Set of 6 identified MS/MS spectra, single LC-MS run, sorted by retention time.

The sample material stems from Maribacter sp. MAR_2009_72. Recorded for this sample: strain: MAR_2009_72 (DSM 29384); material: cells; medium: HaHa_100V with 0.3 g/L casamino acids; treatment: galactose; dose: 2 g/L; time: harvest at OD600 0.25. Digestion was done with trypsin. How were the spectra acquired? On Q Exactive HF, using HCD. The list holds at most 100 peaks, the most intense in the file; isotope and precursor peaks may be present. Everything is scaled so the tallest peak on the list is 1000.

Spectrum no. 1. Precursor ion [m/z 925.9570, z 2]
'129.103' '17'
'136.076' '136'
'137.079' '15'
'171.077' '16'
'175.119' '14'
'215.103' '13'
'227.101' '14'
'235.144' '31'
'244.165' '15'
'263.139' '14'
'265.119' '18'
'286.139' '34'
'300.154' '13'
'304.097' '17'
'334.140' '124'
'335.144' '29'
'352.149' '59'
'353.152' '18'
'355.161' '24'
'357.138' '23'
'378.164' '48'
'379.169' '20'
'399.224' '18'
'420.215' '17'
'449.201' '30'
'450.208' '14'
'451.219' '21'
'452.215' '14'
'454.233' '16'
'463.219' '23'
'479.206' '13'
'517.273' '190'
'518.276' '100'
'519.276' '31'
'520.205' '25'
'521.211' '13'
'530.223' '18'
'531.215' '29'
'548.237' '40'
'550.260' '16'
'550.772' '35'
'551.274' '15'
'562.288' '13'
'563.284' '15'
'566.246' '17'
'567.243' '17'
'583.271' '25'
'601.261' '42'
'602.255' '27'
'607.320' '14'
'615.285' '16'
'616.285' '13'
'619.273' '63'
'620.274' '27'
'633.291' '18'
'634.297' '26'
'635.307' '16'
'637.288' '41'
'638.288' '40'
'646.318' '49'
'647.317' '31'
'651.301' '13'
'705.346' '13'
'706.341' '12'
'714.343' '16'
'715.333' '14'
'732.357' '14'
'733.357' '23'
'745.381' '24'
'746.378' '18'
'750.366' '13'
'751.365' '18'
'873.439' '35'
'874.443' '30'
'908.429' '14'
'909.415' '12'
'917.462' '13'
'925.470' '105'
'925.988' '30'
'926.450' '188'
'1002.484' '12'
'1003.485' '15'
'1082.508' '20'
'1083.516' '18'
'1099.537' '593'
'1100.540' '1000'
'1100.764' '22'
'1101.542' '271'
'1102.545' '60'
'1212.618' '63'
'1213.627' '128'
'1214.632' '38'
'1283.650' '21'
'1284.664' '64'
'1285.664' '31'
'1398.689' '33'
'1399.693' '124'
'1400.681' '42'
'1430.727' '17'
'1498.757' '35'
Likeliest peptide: STYVDALPEQVEPSTGR selected as M+2
Reliability: secure
Next best: nothing close
Marked peaks: 1100.540 (y10 iso1) | 1099.537 (y10) | 1101.542 (y10 iso2) | 517.273 (y5) | 136.076 (immonium Y) | 1213.627 (y11 iso1) | 1399.693 (y13 iso1) | 334.140 (b3-H2O) | 518.276 (y5 iso1) | 1284.664 (y12 iso1) | 619.273 (b6-H2O) | 1212.618 (y11) | 1102.545 (y10 iso3) | 352.149 (b3) | 646.318 (y6) | 378.164 (int. YVD) | 637.288 (b6) | 638.288 (b6 iso1) | 548.237 (b5-H2O) | 1214.632 (y11 iso2) | 873.439 (y8) | 286.139 (int. VDA) | 1398.689 (y13) | 235.144 (int. YV-CO) | 519.276 (y5 iso2) | 1285.664 (y12 iso2) | 647.317 (y6 iso1) | 449.201 (int. YVDA) | 874.443 (y8 iso1) | 335.144 (b3-H2O iso1) | 620.274 (b6-H2O iso1) | 583.271 (int. PEQVE) | 745.381 (y7) | 355.161 (int. PEQ) | 733.357 (b7-H2O iso1) | 451.219 (b4) | 1283.650 (y12) | 379.169 (int. YVD iso1) | 1082.508 (y10-NH3) | 746.378 (y7 iso1) | 1083.516 (y10-NH3 iso1) | 353.152 (b3 iso1) | 265.119 (int. TY) | 399.224 (int. VDAL) | 751.365 (b7 iso1) | 420.215 (y4) | 566.246 (b5) | 171.077 (b2-H2O) | 1003.485 (y9 iso1) | 137.079 (immonium Y iso1) | 732.357 (b7-H2O) | 175.119 (y1) | 227.101 (int. PE) | 450.208 (int. YVDA iso1) | 263.139 (int. YV) | 215.103 (int. VD) | 300.154 (int. DAL) | 750.366 (b7) | 1002.484 (y9)

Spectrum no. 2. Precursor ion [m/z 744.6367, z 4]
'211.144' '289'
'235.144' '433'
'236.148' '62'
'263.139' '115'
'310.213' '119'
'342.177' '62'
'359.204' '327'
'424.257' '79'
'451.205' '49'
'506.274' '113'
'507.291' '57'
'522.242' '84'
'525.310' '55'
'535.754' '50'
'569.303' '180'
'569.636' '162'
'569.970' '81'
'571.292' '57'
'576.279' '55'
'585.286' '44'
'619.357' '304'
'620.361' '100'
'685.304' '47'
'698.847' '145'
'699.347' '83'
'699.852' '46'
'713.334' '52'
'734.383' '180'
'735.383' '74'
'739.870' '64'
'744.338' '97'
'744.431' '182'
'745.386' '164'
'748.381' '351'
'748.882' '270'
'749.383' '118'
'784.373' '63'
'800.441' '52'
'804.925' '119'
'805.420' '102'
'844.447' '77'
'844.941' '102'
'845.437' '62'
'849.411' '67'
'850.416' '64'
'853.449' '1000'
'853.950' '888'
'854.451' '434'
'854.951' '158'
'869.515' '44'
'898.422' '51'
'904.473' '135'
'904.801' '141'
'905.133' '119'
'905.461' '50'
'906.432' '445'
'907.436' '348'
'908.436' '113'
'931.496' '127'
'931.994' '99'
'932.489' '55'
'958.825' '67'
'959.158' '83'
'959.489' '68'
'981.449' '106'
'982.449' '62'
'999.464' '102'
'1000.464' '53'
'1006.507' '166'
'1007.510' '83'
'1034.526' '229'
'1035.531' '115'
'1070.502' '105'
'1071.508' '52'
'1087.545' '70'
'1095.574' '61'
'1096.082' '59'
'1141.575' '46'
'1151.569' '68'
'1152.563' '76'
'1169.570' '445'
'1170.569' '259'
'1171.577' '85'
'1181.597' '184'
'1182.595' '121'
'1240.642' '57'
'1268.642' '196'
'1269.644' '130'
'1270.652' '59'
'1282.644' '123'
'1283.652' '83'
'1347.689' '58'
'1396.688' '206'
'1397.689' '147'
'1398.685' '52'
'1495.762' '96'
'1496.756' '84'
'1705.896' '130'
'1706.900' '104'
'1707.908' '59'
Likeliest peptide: VYGQQHAGGTLGVPIVNTFKGDDLFPSR selected as M+2
Reliability: secure
Next best: nothing close
Marked peaks: 853.449 (y15 2+) | 853.950 (y15 2+ iso1) | 906.432 (y8) | 1169.570 (b12) | 854.451 (y15 2+ iso2) | 235.144 (a2) | 748.381 (y13 2+) | 907.436 (y8 iso1) | 359.204 (y3) | 619.357 (y5) | 211.144 (int. PI) | 748.882 (y13 2+ iso1) | 1170.569 (b12 iso1) | 1034.526 (y9) | 1396.688 (y12) | 1268.642 (b13) | 1181.597 (y10) | 569.303 (y15 3+) | 734.383 (y6) | 569.636 (y15 3+ iso1) | 854.951 (y15 2+ iso3) | 1397.689 (y12 iso1) | 698.847 (y12 2+) | 904.801 (y26 3+ iso1) | 904.473 (y26 3+) | 1269.644 (b13 iso1) | 1705.896 (y15) | 931.496 (y17 2+) | 1282.644 (y11) | 1182.595 (y10 iso1) | 804.925 (y14 2+) | 905.133 (y26 3+ iso2) | 310.213 (int. VPI) | 749.383 (y13 2+ iso2) | 263.139 (b2) | 1035.531 (y9 iso1) | 908.436 (y8 iso2) | 506.274 (y4) | 981.449 (b10-H2O) | 1706.900 (y15 iso1) | 999.464 (b10) | 844.941 (y15-NH3 2+) | 805.420 (y14 2+ iso1) | 620.361 (y5 iso1) | 931.994 (y17 2+ iso1) | 1495.762 (y13) | 1171.577 (b12 iso2) | 1496.756 (y13 iso1) | 1283.652 (y11 iso1) | 959.158 (y27 3+ iso1) | 699.347 (y12 2+ iso1) | 569.970 (y15 3+ iso2) | 424.257 (int. PIVN) | 844.447 (y15-H2O 2+) | 1152.563 (b12-H2O iso1) | 735.383 (y6 iso1) | 1151.569 (b12-H2O) | 959.489 (y27 3+ iso2) | 958.825 (y27 3+) | 849.411 (y7) | 850.416 (y7 iso1) | 784.373 (b7) | 342.177 (y3-NH3) | 982.449 (b10-H2O iso1) | 236.148 (a2 iso1) | 845.437 (y15-NH3 2+ iso1) | 1095.574 (y21 2+) | 1270.652 (b13 iso2) | 1707.908 (y15 iso2) | 1096.082 (y21 2+ iso1) | 1347.689 (b14-H2O) | 1240.642 (a13) | 932.489 (y17 2+ iso2) | 576.279 (b5) | 1000.464 (b10 iso1) | 713.334 (b6) | 1398.685 (y12 iso2) | 898.422 (b9) | 905.461 (y26 3+ iso3) | 451.205 (int. GQQH) | 699.852 (y12 2+ iso2) | 1141.575 (a12) | 585.286 (b12 2+)

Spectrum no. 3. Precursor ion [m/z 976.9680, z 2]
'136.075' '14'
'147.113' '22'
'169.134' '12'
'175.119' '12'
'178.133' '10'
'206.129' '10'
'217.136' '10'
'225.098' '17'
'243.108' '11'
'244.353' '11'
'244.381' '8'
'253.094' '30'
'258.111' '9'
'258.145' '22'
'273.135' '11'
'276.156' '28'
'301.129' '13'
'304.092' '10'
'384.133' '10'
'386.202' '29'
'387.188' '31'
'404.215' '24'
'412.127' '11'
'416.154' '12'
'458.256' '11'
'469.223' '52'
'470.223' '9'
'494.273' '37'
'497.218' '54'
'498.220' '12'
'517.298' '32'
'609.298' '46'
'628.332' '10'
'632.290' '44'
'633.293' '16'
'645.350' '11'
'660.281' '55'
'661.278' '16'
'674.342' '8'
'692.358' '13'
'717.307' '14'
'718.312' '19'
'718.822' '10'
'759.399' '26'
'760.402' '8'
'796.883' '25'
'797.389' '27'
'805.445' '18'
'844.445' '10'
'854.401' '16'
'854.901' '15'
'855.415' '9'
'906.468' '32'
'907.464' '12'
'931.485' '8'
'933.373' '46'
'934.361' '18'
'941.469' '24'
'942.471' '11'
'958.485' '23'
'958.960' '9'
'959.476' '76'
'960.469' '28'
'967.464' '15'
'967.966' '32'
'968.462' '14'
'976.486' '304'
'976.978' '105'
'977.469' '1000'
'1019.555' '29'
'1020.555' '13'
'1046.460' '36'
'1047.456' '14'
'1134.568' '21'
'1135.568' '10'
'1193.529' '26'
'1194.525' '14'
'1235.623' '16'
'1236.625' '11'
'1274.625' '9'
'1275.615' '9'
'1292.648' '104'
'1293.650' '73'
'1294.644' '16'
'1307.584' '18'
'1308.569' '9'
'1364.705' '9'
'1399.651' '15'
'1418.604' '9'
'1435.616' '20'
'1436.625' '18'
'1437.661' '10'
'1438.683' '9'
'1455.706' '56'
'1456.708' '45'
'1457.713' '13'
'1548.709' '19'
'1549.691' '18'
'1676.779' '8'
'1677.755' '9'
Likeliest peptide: LMDHYGTDIFNQLQEK selected as M+1
Reliability: secure
Next best: nothing close
Marked peaks: 1292.648 (y11) | 1293.650 (y11 iso1) | 1455.706 (y12) | 660.281 (b5) | 497.218 (b4) | 469.223 (a4) | 933.373 (b8) | 1456.708 (y12 iso1) | 632.290 (a5) | 1046.460 (b9) | 517.298 (y4) | 906.468 (y7) | 967.966 (precursor-NH3 2+) | 387.188 (y3-NH3) | 253.094 (int. DH) | 1019.555 (y8) | 386.202 (y3-H2O) | 276.156 (y2) | 797.389 (y13 2+ iso1) | 1193.529 (b10) | 759.399 (y6) | 796.883 (y13 2+) | 404.215 (y3) | 258.145 (y2-H2O) | 147.113 (y1) | 1134.568 (y9) | 1435.616 (b12) | 718.312 (b12 2+) | 1548.709 (b13) | 1307.584 (b11) | 1436.625 (b12 iso1) | 225.098 (int. DH-CO) | 661.278 (b5 iso1) | 854.401 (y14 2+) | 1294.644 (y11 iso2) | 633.293 (a5 iso1) | 1235.623 (y10) | 967.464 (precursor-H2O 2+) | 854.901 (y14 2+ iso1) | 1047.456 (b9 iso1) | 136.075 (immonium Y) | 717.307 (b6) | 968.462 (precursor-NH3 2+ iso1) | 1194.525 (b10 iso1) | 1457.713 (y12 iso2) | 301.129 (int. HY) | 1020.555 (y8 iso1) | 907.464 (y7 iso1) | 416.154 (int. DHY) | 498.220 (b4 iso1) | 1236.625 (y10 iso1) | 243.108 (int. NQ) | 645.350 (y5) | 273.135 (int. HY-CO) | 1135.568 (y9 iso1) | 628.332 (y5-NH3) | 384.133 (int. MDH) | 217.136 (a2) | 1418.604 (b12-NH3) | 1438.683 (y12-NH3) | 470.223 (a4 iso1) | 1275.615 (y11-NH3) | 1274.625 (y11-H2O) | 258.111 (int. QE) | 760.402 (y6 iso1) | 1676.779 (b14)

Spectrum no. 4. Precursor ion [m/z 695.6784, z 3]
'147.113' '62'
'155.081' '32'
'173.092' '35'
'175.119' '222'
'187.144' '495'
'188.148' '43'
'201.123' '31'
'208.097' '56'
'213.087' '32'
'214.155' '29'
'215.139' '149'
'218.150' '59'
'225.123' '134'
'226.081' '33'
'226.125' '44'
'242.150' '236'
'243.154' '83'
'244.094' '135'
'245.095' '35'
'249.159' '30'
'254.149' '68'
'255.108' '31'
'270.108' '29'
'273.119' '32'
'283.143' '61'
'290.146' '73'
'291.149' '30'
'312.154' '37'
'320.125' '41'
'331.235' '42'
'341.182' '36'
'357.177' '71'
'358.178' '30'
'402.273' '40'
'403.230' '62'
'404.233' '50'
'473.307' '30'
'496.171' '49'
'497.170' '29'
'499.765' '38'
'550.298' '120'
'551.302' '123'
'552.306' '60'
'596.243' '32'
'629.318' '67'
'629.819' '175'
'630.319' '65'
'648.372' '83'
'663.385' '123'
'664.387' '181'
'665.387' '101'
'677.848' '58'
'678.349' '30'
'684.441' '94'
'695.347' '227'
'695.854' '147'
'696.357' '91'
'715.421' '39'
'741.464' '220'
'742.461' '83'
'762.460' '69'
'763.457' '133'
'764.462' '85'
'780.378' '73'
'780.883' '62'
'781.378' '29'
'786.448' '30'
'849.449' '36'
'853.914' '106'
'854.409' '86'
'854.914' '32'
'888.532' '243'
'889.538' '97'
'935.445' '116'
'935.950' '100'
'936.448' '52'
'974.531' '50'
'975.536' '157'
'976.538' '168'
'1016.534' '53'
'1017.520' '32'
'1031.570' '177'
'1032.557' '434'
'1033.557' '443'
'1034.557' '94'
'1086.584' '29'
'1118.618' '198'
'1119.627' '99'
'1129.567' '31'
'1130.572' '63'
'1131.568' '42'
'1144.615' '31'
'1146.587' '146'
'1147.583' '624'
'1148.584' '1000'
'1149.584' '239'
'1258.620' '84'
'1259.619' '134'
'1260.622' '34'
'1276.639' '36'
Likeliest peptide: TLYFGDNEKDADELAALAK selected as M+1
Reliability: secure
Next best: nothing close
Marked peaks: 187.144 (a2) | 695.347 (precursor 3+) | 215.139 (b2) | 935.445 (y17 2+) | 853.914 (y16 2+) | 935.950 (y17 2+ iso1) | 854.409 (y16 2+ iso1) | 780.378 (y15 2+) | 147.113 (y1) | 780.883 (y15 2+ iso1) | 218.150 (y2) | 1016.534 (y10) | 936.448 (y17 2+ iso2) | 188.148 (a2 iso1) | 331.235 (y3) | 402.273 (y4) | 715.421 (y7) | 499.765 (y10-H2O 2+) | 854.914 (y16 2+ iso2) | 1144.615 (y11) | 201.123 (y2-NH3) | 473.307 (y5) | 781.378 (y15 2+ iso2)

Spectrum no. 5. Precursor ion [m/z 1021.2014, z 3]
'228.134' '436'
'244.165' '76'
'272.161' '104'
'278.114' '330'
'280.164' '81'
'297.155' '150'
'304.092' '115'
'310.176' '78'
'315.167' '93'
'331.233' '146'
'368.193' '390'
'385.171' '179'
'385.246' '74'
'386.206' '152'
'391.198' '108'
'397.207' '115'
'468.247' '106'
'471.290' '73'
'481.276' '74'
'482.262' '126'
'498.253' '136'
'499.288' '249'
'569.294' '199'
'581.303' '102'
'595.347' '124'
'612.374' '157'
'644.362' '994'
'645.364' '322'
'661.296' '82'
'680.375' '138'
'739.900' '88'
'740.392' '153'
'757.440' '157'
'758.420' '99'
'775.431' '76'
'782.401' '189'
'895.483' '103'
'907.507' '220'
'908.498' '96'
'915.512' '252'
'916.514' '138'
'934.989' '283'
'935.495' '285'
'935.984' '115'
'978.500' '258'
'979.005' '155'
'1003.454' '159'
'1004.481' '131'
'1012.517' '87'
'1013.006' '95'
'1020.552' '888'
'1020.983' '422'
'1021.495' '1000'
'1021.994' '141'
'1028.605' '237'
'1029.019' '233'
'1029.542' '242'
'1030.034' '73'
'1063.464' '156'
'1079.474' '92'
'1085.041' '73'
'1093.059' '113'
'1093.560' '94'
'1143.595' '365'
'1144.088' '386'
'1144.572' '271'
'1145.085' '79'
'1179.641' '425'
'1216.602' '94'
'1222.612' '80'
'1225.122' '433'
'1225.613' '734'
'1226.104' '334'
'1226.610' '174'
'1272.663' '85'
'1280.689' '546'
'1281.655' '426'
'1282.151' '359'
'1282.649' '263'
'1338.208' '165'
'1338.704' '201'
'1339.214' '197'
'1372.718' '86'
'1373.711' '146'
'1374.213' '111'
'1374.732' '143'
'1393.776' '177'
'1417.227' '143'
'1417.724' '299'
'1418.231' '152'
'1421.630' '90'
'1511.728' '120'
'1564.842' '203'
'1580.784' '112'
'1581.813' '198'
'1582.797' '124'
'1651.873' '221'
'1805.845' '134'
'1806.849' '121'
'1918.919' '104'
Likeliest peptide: NLSALLYTQTSPGRGETGADISAIPTDAIK selected as M+1
Reliability: secure
Next best: nothing close
Marked peaks: 644.362 (y6) | 228.134 (b2) | 1225.122 (y24 2+) | 1281.655 (y25 2+) | 368.193 (b4-H2O) | 1144.088 (y23 2+ iso1) | 1143.595 (y23 2+) | 1282.151 (y25 2+ iso1) | 645.364 (y6 iso1) | 1417.724 (y28 2+ iso1) | 935.495 (y19 2+ iso1) | 934.989 (y19 2+) | 1282.649 (y25 2+ iso2) | 978.500 (y20 2+) | 915.512 (y9) | 499.288 (b5) | 1028.605 (y10) | 1029.019 (y21 2+) | 1338.704 (y26 2+ iso1) | 1339.214 (y26 2+ iso2) | 385.171 (int. PTDA) | 1338.208 (y26 2+) | 612.374 (b6) | 757.440 (y7) | 979.005 (y20 2+ iso1) | 386.206 (b4) | 1418.231 (y28 2+ iso2) | 297.155 (b3-H2O) | 331.233 (y3) | 1373.711 (y27 2+) | 1417.227 (y28 2+) | 916.514 (y9 iso1) | 498.253 (int. PTDAI) | 482.262 (b5-NH3) | 595.347 (b6-NH3) | 1093.059 (y22 2+) | 1374.213 (y27 2+ iso1) | 272.161 (int. LSA) | 758.420 (b7-NH3) | 1093.560 (y22 2+ iso1) | 1216.602 (y24-NH3 2+) | 315.167 (b3) | 1372.718 (y14) | 1272.663 (b12-NH3) | 775.431 (b7) | 481.276 (b5-H2O) | 385.246 (int. LSAL) | 471.290 (a5)

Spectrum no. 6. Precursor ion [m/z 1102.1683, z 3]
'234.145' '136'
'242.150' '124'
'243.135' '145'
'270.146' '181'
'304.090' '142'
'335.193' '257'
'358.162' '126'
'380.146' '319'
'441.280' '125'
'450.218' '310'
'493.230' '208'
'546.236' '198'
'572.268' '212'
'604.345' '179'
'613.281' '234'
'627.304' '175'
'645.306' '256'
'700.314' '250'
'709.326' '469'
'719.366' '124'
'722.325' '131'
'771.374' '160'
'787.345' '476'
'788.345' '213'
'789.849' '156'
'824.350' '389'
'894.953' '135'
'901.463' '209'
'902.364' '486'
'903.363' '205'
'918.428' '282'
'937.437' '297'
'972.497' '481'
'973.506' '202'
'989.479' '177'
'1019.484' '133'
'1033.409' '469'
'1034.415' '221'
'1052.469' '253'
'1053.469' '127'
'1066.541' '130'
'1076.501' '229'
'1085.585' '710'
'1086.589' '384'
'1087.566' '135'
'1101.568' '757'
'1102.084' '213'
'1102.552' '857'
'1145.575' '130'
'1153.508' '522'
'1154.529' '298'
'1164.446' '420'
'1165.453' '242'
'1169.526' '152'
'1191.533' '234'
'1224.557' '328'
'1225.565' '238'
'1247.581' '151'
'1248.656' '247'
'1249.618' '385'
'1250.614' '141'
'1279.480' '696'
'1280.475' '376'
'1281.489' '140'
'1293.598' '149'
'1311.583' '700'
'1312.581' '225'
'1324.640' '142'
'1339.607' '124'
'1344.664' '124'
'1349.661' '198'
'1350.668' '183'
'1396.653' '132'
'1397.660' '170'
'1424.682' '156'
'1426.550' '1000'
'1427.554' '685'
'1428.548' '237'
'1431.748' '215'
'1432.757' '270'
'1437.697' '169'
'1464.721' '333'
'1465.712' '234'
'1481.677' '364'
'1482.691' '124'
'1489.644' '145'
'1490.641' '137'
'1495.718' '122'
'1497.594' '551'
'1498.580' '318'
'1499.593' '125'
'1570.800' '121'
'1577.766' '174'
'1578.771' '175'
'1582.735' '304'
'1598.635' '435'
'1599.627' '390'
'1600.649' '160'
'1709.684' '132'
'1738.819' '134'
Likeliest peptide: STVEEVKQAIYTDLQTAFDMMDSSYDTSK selected as M+1
Reliability: probable
Next best: nothing close
Marked peaks: 1426.550 (y12) | 1085.585 (b10) | 1279.480 (y11) | 1427.554 (y12 iso1) | 1497.594 (y13) | 902.364 (y8) | 972.497 (b9) | 787.345 (y7) | 1033.409 (y9) | 1598.635 (y14) | 1164.446 (y10) | 1599.627 (y14 iso1) | 1086.589 (b10 iso1) | 1280.475 (y11 iso1) | 1464.721 (b13) | 380.146 (int. YTD) | 450.218 (y4) | 335.193 (y3) | 645.306 (b6) | 700.314 (y6) | 1248.656 (b11) | 1165.453 (y10 iso1) | 1428.548 (y12 iso2) | 613.281 (y5) | 1465.712 (b13 iso1) | 1034.415 (y9 iso1) | 788.345 (y7 iso1) | 901.463 (b8) | 493.230 (int. IYTD) | 903.363 (y8 iso1) | 973.506 (b9 iso1) | 546.236 (b5) | 270.146 (b3-H2O) | 627.304 (b6-H2O) | 1293.598 (b23-H2O 2+) | 1281.489 (y11 iso2) | 234.145 (y2) | 894.953 (b16-H2O 2+) | 1709.684 (y15-NH3) | 358.162 (int. VEE) | 441.280 (int. KQAI) | 242.150 (int. LQ)